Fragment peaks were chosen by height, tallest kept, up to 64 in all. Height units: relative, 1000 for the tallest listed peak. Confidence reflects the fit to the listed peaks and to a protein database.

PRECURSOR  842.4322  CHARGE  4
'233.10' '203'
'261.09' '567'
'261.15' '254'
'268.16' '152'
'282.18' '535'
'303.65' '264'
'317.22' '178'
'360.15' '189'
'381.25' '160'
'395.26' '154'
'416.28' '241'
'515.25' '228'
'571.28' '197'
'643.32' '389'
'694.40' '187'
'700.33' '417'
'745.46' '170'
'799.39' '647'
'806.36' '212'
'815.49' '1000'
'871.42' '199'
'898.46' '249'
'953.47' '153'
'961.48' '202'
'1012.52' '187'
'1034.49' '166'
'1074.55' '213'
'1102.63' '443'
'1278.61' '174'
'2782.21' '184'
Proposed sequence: MEVLDYPLLANNNIGAGC[+57.0215]TFASSIASQIVLGK
Estimated confidence: high, 90%
Modified residues: carbamidomethylation on C18
Chemical formula: C148H240N38O47S2
Monoisotopic mass: 3365.6999 Da
Matched intensity: 40%
Cleavages seen: 8 of 31
From protein: pyridoxal kinase (thiD, Q8DWH0)
Protein's organism: Streptococcus mutans
Neutral mass: 3365.700 Da
Labelled peaks:
'233.10' '203' "a(2)"
'261.09' '567' "b(2)"
'261.15' '254' "n/a"
'268.16' '152' "n/a"
'282.18' '535' "n/a"
'303.65' '264' "n/a"
'317.22' '178' "y(3)"
'360.15' '189' "b(3)"
'381.25' '160' "n/a"
'395.26' '154' "internal PLLA"
'416.28' '241' "y(4)"
'515.25' '228' "n/a"
'571.28' '197' "n/a"
'643.32' '389' "n/a"
'694.40' '187' "n/a"
'700.33' '417' "n/a"
'745.46' '170' "n/a"
'799.39' '647' "n/a"
'806.36' '212' "n/a"
'815.49' '1000' "y(8)"
'871.42' '199' "n/a"
'898.46' '249' "n/a"
'953.47' '153' "n/a"
'961.48' '202' "b(8)"
'1012.52' '187' "n/a"
'1034.49' '166' "n/a"
'1074.55' '213' "b(9)"
'1102.63' '443' "y(11)"
'1278.61' '174' "n/a"
'2782.21' '184' "n/a"

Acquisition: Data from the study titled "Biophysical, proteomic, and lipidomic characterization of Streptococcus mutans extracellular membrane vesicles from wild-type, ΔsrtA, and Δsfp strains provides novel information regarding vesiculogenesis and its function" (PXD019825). The sample was taken from Streptococcus mutans serotype C. The sample: material: cytoplasmic membrane; medium: Terleckyj defined medium; genotype: srtA deletion. enzyme=trypsin. Spectrometer: Q Exactive HF.